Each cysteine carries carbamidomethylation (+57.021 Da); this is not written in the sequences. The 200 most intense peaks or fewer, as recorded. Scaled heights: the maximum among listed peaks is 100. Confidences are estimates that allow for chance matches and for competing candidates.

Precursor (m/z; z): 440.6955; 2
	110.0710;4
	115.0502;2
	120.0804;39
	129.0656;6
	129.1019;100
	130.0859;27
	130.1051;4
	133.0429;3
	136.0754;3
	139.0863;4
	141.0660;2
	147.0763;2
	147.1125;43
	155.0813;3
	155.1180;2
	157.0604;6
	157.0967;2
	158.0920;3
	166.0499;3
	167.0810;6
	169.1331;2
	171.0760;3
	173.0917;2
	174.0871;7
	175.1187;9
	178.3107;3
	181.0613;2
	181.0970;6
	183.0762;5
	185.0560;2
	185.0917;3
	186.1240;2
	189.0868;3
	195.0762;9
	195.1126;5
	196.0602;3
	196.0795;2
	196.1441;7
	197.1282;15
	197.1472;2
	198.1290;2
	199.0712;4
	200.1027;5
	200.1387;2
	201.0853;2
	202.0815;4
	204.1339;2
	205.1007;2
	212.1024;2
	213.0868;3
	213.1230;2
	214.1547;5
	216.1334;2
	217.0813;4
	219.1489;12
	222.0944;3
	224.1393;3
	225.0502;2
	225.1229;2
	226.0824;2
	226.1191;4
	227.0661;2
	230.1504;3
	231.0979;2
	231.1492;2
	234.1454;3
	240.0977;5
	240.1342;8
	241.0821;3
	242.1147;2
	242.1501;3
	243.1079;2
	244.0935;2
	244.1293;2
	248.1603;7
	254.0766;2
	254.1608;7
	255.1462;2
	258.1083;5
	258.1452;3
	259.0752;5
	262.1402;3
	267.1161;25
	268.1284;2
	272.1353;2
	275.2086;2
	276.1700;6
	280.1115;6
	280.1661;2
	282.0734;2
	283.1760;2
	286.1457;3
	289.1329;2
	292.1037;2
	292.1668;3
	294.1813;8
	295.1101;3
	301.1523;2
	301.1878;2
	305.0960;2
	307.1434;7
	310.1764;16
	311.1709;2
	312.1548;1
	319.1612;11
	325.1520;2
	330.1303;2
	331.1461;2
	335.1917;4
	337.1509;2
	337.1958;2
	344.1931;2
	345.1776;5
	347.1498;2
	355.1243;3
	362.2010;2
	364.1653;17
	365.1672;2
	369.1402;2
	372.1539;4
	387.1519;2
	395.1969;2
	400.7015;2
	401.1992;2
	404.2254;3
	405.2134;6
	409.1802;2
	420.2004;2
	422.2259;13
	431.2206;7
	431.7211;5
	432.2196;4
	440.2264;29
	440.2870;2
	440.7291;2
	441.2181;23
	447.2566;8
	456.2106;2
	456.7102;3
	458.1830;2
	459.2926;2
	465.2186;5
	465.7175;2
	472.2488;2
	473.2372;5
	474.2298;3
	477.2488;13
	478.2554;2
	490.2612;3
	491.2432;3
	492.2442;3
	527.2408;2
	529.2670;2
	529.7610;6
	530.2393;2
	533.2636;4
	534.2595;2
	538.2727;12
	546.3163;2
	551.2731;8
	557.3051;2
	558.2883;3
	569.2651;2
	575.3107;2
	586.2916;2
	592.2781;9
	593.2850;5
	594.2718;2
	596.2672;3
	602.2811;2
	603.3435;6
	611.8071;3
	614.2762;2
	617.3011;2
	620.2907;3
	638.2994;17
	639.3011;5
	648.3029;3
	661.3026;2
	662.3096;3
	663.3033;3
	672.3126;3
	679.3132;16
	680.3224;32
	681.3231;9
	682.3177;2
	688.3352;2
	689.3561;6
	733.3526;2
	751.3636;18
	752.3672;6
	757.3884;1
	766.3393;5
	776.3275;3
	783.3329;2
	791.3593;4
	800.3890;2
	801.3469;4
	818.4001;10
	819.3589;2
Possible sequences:
1. NSSDLGCK: high
Modified residues: only the fixed ones
Elemental formula: C33H57N11O15S
Calculated mass: 879.3756 Da
Mass error: +0.9 ppm
Matched intensity: 25%
Bonds covered: 7 of 7
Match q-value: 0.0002
Residues the ladder does not order: none
Peak assignments: 129.1019 is y1-H2O, 130.0859 is y1-NH3, 130.1051 is y1-H2O M+1, 133.0429 is Imm-C(cam), 147.1125 is y1, 174.0871 is a2, 185.0560 is b2-NH3, 202.0815 is b2, 289.1329 is y2-H2O, 307.1434 is y2, 364.1653 is y3, 365.1672 is y3 M+1, 477.2488 is y4, 478.2554 is y4 M+1, 592.2781 is y5, 593.2850 is y5 M+1, 661.3026 is y6-H2O, 679.3132 is y6, 766.3393 is y7

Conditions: The sample is from Homo sapiens. Experimental condition: strain: HEK293T; material: cells; genotype: control vector; treatment: control (empty vector); extract: anti-Flag immunoprecipitation. Enzymatic digestion was performed using trypsin. The instrument in this experiment was Orbitrap Fusion Lumos; ions were fragmented by HCD.